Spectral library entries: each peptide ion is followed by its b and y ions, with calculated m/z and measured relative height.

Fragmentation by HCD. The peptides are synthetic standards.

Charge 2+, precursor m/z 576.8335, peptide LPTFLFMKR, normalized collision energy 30
175.119 34 y1
211.144 100 b2
303.214 9 y2
312.192 3 b3
421.241 4 y6(2+)
434.254 51 y3
459.260 5 b4
471.765 42 y7(2+)
520.292 72 y8(2+)
572.344 2 b5
581.323 35 y4
694.407 76 y5
841.475 51 y6
850.453 9 b7
942.523 56 y7
978.548 8 b8
1039.576 8 y8

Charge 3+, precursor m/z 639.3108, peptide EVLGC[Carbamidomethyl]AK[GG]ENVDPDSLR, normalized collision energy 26
175.119 4 y1
229.118 28 b2
288.203 1 y2
294.161 20 y5(2+)
342.202 3 b3
351.674 5 y6(2+)
375.235 9 y3
490.262 5 y4
558.261 2 b9(2+)
559.254 2 b5
587.315 100 y5
607.795 1 b10(2+)
643.820 7 y10(2+)
665.309 2 b11(2+)
679.339 8 y11(2+)
702.342 54 y6
759.354 6 y12(2+)
787.865 22 y13(2+)
801.410 11 y7
844.407 21 y14(2+)
872.429 2 b7
915.453 10 y8
1001.472 2 b8
1044.496 9 y9
1286.634 1 y10

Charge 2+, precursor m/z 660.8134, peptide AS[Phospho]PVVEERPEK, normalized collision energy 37
147.113 4 y1
373.208 8 y3
443.735 6 y7(2+)
529.309 10 y4
541.796 7 y9(2+)
658.352 26 y5
787.394 56 y6
886.463 100 y7
985.531 42 y8
1082.584 3 y9

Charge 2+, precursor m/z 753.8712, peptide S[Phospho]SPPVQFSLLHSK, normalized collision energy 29
234.145 4 y2
352.090 2 b3
371.204 5 y3
484.288 2 y4
578.330 3 y10(2+)
597.372 1 y5
626.856 100 y11(2+)
670.372 2 y12(2+)
684.404 5 y6
831.472 8 y7
959.531 7 y8
1058.599 2 y9
1155.652 32 y10
1252.705 1 y11

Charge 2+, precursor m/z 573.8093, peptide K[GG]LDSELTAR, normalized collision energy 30
175.119 6 y1
246.156 5 y2
347.204 10 y3
356.229 16 b2
460.288 11 y4
471.256 9 b3
558.288 2 b4
589.330 8 y5
676.362 27 y6
687.331 2 b5
791.389 100 y7
800.415 2 b6
901.463 1 b7
904.473 28 y8

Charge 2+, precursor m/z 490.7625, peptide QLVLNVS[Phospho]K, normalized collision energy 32
147.113 55 y1
242.150 88 b2
314.111 35 y2
341.218 40 b3
413.180 8 y3
527.223 61 y4
640.307 100 y5
739.375 63 y6
852.459 11 y7